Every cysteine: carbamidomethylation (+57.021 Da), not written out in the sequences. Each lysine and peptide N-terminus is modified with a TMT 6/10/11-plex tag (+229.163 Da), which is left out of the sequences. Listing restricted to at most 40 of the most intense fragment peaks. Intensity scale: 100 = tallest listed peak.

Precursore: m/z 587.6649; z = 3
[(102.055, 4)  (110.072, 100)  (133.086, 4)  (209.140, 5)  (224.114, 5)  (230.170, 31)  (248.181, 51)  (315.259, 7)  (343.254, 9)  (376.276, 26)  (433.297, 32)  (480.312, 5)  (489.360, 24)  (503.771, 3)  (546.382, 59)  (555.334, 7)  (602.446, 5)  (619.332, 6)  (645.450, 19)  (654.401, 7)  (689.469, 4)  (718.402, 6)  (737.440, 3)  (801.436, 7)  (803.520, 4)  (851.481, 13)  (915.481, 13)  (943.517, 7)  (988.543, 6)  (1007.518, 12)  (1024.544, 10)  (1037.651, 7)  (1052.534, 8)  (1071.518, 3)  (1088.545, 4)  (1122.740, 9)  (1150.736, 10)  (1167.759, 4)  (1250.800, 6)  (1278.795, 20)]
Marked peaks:
* 102.055 = immonium E
* 110.072 = immonium H
* 230.170 = tag ion
* 315.259 = a1
* 343.254 = b1
* 376.276 = y1
* 433.297 = y2
* 546.382 = y3
* 555.334 = b3-CH4SO
* 619.332 = b3
* 645.450 = y4
* 654.401 = b4-CH4SO
* 718.402 = b4
* 801.436 = b5-CH4SO
* 915.481 = b6-CH4SO
* 1052.534 = b7-CH4SO
Sequences that fit: {"LM[Oxidation]EVM[Oxidation]NHVLGK": "99%"}
Theoretical neutral mass: 1759.9730 Da
Error: -0.1 ppm
Intensity explained: 60%
Cleavages seen: 7 of 10
Organism: Homo sapiens
Residues the ladder does not order: M2-E3, M5-H7

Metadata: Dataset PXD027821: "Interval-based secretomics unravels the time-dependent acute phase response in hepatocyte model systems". Source species: Homo sapiens. Sample details: material: secretome (cell culture supernatant). Proteolysis: trypsin. Data acquired on Q Exactive.